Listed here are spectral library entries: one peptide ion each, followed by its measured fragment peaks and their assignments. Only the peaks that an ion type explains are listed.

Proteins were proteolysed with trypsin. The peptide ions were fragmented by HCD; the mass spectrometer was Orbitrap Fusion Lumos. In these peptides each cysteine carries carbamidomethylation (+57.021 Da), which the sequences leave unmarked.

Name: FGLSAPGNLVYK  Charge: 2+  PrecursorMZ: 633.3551
120.082=3137 <imm(F)>
129.103=1054 <y1-18>
136.077=867 <imm(Y)>
143.119=413 <int GL-28>
147.114=857 <y1>
171.114=376 <int GL>
173.130=395 <int LS-28>
177.104=753 <a2>
183.114=482 <int LS-18>
201.125=652 <int LS>
205.099=2661 <b2>
240.137=832 <int GLS-18>
258.147=737 <int GLS>
269.127=1853 <int PGN>
310.179=1290 <y2>
318.185=517 <b3>
382.212=3137 <int PGNL>
387.204=710 <b4-18>
395.730=1399 <y7(2+)>
405.218=389 <b4>
409.248=907 <y3>
481.282=2306 <int PGNLV>
522.337=359 <y4>
636.376=317 <y5>
644.346=790 <int PGNLVY>
693.401=782 <y6>
790.453=10000 <y7>
861.491=2291 <y8>
948.524=3784 <y9>
1061.601=367 <y10>
1118.628=811 <y11>
Confidence: high

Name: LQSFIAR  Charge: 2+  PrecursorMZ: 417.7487
120.082=2515 <imm(F)>
157.134=189 <int IA-28>
158.094=619 <y1-17>
175.121=2493 <y1>
185.130=188 <int IA>
198.089=195 <int QS-18>
207.115=612 <int SF-28>
216.099=176 <int QS>
225.125=952 <b2-17>
229.133=1018 <y2-17>
233.167=1387 <int FI-28>
235.110=1265 <int SF>
242.152=890 <b2>
246.158=1417 <y2>
261.162=565 <int FI>
311.173=195 <b3-18>
342.218=508 <y3-17>
348.196=593 <int SFI>
352.201=1132 <y6-18(2+)>
359.242=1058 <y3>
459.228=209 <b4-17>
506.313=1407 <y4>
575.337=349 <y5-18>
576.317=231 <y5-17>
593.346=10000 <y5>
703.399=608 <y6-18>
704.378=2457 <y6-17>
721.410=2125 <y6>
Confidence: high

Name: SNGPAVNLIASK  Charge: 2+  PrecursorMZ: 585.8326
127.087=1284 <int GP-28>
129.104=2620 <y1-18>
130.087=1053 <y1-17>
141.103=886 <int PA-28>
147.114=2070 <y1>
155.083=1763 <int GP>
169.099=2015 <int PA>
185.058=1813 <b2-17>
200.141=966 <int NL-28>
202.084=3928 <b2>
214.121=856 <int VN>
226.121=1736 <int GPA>
228.136=1765 <int NL>
234.147=3442 <y2>
241.095=1226 <b3-18>
242.079=793 <b3-17>
259.105=1320 <b3>
305.184=6475 <y3>
327.206=894 <int VNL>
339.134=805 <b4-17>
341.222=1644 <int NLI>
398.245=1024 <int AVNL>
410.170=1566 <b5-17>
418.272=2803 <y4>
456.783=6392 <y9(2+)>
485.291=934 <y10(2+)>
495.295=1056 <int PAVNL>
531.354=1685 <y5>
645.399=10000 <y6>
744.469=8247 <y7>
815.508=7036 <y8>
912.558=4580 <y9>
969.581=5503 <y10>
Confidence: high